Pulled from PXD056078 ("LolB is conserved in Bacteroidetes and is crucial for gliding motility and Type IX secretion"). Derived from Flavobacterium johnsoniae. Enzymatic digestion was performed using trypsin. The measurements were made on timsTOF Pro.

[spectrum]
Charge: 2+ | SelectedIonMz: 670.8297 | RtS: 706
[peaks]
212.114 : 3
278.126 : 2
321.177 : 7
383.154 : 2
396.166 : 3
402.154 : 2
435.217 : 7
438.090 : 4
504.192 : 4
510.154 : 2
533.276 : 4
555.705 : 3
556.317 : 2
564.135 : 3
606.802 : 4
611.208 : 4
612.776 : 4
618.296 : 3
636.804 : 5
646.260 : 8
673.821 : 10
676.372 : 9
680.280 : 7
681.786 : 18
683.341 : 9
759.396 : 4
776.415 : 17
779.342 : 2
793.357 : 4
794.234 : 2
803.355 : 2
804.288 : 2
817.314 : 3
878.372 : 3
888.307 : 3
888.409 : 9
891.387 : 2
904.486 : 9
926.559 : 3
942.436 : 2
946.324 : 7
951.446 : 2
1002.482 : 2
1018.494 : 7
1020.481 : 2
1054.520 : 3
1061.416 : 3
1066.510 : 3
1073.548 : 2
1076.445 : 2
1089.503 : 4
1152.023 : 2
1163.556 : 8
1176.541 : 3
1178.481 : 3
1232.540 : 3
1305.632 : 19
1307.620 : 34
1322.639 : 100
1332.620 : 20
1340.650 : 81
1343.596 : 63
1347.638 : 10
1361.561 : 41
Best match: QH[Carbamidomethyl]NQDLINSSK
Assignment confidence: about even
Peak annotations: 1340.65 p, 776.42 y(7), 904.49 y(8), 321.18 y(3), 435.22 y(4), 680.28 b(5), 1089.50 b(9)-H2O, 606.80 y(10)++, 759.40 y(7)-NH3, 793.36 b(6), 1176.54 b(10)-H2O, 1020.48 b(8), 1002.48 b(8)-H2O